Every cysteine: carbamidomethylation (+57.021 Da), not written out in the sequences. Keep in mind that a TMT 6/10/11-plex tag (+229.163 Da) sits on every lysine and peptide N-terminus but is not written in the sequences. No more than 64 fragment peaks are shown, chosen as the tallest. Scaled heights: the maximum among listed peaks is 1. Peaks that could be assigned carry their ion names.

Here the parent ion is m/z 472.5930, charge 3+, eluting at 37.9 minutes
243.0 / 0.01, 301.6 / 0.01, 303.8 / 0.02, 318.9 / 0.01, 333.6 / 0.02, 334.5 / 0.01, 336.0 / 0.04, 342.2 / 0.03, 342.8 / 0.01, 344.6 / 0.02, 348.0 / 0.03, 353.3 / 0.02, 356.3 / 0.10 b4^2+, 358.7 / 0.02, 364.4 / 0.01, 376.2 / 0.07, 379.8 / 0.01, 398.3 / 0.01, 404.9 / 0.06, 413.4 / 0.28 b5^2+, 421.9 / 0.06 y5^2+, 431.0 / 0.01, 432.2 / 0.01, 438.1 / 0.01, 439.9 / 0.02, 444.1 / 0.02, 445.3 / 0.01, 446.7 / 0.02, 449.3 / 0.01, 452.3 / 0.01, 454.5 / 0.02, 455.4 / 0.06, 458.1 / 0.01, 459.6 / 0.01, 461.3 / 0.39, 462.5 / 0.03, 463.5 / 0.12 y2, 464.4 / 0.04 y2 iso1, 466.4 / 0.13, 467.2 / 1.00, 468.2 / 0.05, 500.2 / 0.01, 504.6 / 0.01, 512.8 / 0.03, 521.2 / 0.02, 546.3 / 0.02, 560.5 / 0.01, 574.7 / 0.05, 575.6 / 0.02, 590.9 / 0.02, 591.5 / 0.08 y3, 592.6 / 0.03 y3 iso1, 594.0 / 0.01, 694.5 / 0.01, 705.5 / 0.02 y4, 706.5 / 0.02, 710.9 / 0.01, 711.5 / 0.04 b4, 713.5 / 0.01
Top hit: ETNHNQSK
Certainty: 90%
Theoretical neutral mass: 1414.7570 Da | Mass error: +0.1 ppm | Intensity explained: 24% | Cleavages seen: 4 of 7 | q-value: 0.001 | From protein: Calcium channel, voltage-dependent, L type, alpha 1D subunit, b (A0A671U1G1) | Residues: 546-553 | Stretches of unproven order: E1-N3, S7-K8

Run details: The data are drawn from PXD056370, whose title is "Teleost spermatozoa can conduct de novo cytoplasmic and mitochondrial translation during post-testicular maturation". Sample: Sparus aurata. The protease here was trypsin. Fragment ions were generated by CID. MS2 resolution: low (0.5 m/z tolerance).